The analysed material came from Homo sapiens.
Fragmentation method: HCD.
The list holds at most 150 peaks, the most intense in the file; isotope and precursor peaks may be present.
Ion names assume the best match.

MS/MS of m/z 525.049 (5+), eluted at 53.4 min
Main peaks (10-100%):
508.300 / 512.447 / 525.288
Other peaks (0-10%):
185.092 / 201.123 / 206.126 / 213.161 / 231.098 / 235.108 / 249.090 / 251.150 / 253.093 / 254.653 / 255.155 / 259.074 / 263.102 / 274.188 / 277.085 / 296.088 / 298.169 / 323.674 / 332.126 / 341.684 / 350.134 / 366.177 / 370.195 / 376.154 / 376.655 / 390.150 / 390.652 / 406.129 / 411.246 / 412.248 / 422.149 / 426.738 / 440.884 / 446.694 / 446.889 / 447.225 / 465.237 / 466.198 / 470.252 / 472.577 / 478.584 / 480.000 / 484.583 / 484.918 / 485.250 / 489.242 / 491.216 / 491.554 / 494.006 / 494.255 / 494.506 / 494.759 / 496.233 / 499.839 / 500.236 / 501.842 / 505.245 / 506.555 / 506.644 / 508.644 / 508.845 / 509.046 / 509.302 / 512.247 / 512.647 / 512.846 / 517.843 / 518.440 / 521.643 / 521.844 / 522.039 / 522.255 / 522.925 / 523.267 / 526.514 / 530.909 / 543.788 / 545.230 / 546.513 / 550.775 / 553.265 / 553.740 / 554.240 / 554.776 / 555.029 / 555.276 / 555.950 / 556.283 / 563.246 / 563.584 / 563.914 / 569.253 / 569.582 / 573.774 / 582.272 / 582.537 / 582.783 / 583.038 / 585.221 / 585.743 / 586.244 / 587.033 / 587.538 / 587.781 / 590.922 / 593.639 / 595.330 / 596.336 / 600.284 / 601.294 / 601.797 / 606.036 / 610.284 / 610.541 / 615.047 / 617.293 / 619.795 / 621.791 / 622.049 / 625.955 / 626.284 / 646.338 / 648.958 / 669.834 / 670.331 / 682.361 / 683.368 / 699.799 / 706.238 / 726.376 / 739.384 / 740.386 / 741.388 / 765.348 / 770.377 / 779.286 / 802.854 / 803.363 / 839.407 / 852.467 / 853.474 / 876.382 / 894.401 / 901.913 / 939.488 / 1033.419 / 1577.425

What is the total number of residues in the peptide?
23 amino acid residues.

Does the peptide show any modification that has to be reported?
Yes. Modification entry: oxidation on M1.

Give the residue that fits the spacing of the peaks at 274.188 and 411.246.
The gap is 137.058, which matches histidine (H), residue mass 137.059.

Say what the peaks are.
274.19 (y2+) | 411.25 (y3+) | 206.13 (y3++) | 508.30 (y4+) | 254.65 (y4++) | 595.33 (y5+) | 298.17 (y5++) | 682.36 (y6+) | 341.68 (y6++) | 739.38 (y7+) | 370.20 (y7++) | 852.47 (y8+) | 426.74 (y8++) | 939.49 (y9+) | 470.25 (y9++) | 543.79 (y10++) | 601.29 (y11++) | 669.83 (y12++) | 446.89 (y12+++) | 726.38 (y13++) | 484.58 (y13+++) | 522.93 (y14+++) | 555.95 (y15+++) | 593.64 (y16+++) | 277.09 (b2+) | 406.13 (b3+) | 706.24 (b6+) | 422.15 (b7++) | 585.74 (b10++) | 259.07 (b2-H2O+) | 249.09 (a2+) | 512.25 (precursor-CH4SO^5) | 521.64 (precursor-NH3^5) | 185.09 (int. SP) | 201.12 (int. SL) | 213.16 (int. IV) | 235.11 (int. FS) | 251.15 (int. HI) | 253.09 (int. HD) | 263.10 (int. DF) | 332.13 (int. DFS-H2O) | 350.13 (int. DFS) | 366.18 (int. DIH) | 255.16 (y4++ iso1) | 412.25 (y3+ iso1) | 447.23 (y12+++ iso1) | 484.92 (y13+++ iso1) | 485.25 (y13+++ iso2) | 512.45 (precursor-CH4SO^5 iso1) | 512.65 (precursor-CH4SO^5 iso2) | 512.85 (precursor-CH4SO^5 iso3) | 521.84 (precursor-NH3^5 iso1) | 556.28 (y15+++ iso1) | 586.24 (b10++ iso1) | 596.34 (y5+ iso1) | 601.80 (y11++ iso1) | 670.33 (y12++ iso1) | 683.37 (y6+ iso1) | 740.39 (y7+ iso1) | 741.39 (y7+ iso2) | 853.47 (y8+ iso1)

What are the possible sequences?
M(+15.99)EENEGHIVDIHDFSLGSSPHVR
Est. probability: 0.99

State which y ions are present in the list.
y2, y3, y4, y5, y6, y7, y8, y9, y10, y11, y12, y13, y14, y15 and y16.

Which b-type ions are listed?
b2, b3, b6, b7 and b10.

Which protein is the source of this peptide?
CD109 antigen (CD109, Q6YHK3), residues 665 to 687.